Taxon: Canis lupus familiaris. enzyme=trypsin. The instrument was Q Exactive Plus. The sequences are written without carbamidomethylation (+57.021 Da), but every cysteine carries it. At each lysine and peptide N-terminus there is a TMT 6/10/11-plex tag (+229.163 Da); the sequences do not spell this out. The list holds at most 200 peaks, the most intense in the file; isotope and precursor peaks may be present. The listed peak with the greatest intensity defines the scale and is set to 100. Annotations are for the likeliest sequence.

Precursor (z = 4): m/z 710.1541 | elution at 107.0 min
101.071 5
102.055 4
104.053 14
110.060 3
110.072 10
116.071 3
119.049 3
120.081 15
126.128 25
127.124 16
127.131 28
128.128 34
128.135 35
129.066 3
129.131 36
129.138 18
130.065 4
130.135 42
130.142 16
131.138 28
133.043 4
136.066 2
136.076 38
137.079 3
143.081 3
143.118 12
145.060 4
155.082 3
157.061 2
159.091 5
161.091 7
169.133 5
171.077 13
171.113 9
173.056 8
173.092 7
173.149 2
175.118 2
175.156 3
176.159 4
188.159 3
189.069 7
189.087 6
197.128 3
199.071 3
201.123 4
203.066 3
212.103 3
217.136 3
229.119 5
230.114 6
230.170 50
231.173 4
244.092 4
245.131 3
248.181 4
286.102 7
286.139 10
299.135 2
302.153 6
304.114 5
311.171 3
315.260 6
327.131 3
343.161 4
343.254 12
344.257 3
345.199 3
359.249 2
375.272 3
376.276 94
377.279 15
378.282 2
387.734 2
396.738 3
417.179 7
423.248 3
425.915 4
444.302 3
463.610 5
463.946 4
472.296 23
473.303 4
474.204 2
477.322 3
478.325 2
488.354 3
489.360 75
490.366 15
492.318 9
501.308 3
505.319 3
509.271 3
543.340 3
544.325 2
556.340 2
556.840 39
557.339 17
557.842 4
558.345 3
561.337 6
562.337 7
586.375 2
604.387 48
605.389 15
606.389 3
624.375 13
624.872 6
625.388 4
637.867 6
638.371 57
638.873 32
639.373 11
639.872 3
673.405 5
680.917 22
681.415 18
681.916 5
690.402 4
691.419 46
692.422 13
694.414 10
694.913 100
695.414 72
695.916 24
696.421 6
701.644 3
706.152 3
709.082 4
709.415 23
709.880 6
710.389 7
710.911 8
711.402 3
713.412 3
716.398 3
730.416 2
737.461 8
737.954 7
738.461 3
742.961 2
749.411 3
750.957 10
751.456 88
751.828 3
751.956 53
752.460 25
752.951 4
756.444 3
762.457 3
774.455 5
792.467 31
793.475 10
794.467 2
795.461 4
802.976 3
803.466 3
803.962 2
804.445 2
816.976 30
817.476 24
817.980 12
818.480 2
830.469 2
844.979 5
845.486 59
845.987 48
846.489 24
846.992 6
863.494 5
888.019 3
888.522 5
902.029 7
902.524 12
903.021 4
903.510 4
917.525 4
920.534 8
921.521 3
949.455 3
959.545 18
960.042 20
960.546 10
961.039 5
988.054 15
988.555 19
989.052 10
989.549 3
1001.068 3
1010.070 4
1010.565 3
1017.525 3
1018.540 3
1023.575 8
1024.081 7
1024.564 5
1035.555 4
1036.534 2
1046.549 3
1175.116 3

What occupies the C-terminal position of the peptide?
Lysine, K.

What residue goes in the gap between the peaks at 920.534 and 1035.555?
Here the gap is 115.021, a match for aspartate (D) with its residue mass of 115.027.

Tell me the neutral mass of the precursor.
The calculation (m/z − 1.00728) × 4 returns 2836.587 Da.

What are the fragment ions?
y1+ +K 376.276 | y2+ +L 489.360 | y3+ +D 604.387 | y4+ +S 691.419 | y5+ +T 792.467 | y5++ 396.738 | y7+ +GA 920.534 | y8+ +D 1035.555 | b1+ +L 343.254 | b2+ +E 472.296 | b5++ +PGK 492.318 | b6++ +E 556.840 | b7++ +Y 638.371 | b8++ +L 694.913 | b9++ +I 751.456 | b10++ +M 816.976 | b11++ +G 845.486 | b12++ +L 902.029 | b13++ +D 959.545 | b14++ +G 988.054 | b15++ +A 1023.575 | b18++ +TSD 1175.116 | y1-NH3+ 359.249 | y3-H2O+ 586.375 | y4-H2O+ 673.405 | y5-H2O+ 774.455 | y5-H2O++ 387.734 | y6-H2O++ 423.248 | y8-H2O++ 509.271 | a1+ 315.260 | a2+ 444.302 | int. GA-CO 101.071 | int. GA 129.066 | int. GL-CO 143.118 | int. DG-CO 145.060 | int. PG 155.082 | int. TS-CO 161.091 | int. TS-H2O 171.077 | int. GL 171.113 | int. DG 173.056 | int. AT 173.092 | int. MG 189.069 | int. TS 189.087 | int. LD-CO 201.123 | int. SD 203.066 | int. GAT-H2O 212.103 | int. IM-CO 217.136 | int. LD 229.119 | int. GAT 230.114 | int. DGA 244.092 | int. IM 245.131 | int. TSD-H2O 286.102 | int. GLD 286.139 | int. IMG 302.153 | int. TSD 304.114 | int. GLDG 343.161 | int. MGLD 417.179 | int. GKE 544.325 | int. PGKEY 804.445 | int. PGKEYL 917.525 | Imm-E 102.055 | Imm-M 104.053 | Imm-Y 136.076 | tag ion 230.170 | reporter ion 126.128 | reporter ion 127.124 | reporter ion 127.131 | reporter ion 128.128 | reporter ion 128.135 | reporter ion 129.131 | reporter ion 129.138 | reporter ion 130.135 | reporter ion 130.142 | reporter ion 131.138 | Imm-Y isotope 137.079 | tag ion isotope 231.173 | b1+ isotope 344.257 | y1+ isotope 377.279 | y1+ 2nd isotope 378.282 | b2+ isotope 473.303 | y2+ isotope 490.366 | b6++ isotope 557.339 | b6++ 2nd isotope 557.842 | b6++ 3rd isotope 558.345 | y3+ isotope 605.389 | y3+ 2nd isotope 606.389 | b7++ isotope 638.873 | b7++ 2nd isotope 639.373 | b7++ 3rd isotope 639.872 | y4+ isotope 692.422 | b8++ isotope 695.414 | b8++ 2nd isotope 695.916 | b8++ 3rd isotope 696.421 | b9++ isotope 751.956 | b9++ 2nd isotope 752.460 | y5+ isotope 793.475 | b10++ isotope 817.476 | b10++ 2nd isotope 817.980 | b10++ 3rd isotope 818.480 | b11++ isotope 845.987 | b11++ 2nd isotope 846.489 | b11++ 3rd isotope 846.992 | b12++ isotope 902.524 | b12++ 2nd isotope 903.021 | b13++ isotope 960.042 | b13++ 2nd isotope 960.546 | b13++ 3rd isotope 961.039 | b14++ isotope 988.555 | b14++ 2nd isotope 989.052 | b14++ 3rd isotope 989.549 | b15++ isotope 1024.081

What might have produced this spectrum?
{"LEPGKEYLIMGLDGATSDLK": 0.99}

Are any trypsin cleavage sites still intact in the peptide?
Yes; the enzyme missed 1, after K5.

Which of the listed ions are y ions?
y1, y2, y3, y4, y5, y7 and y8.

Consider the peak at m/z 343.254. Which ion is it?
The peak at m/z 343.254 is b1+: the first residue (L), charge 1+.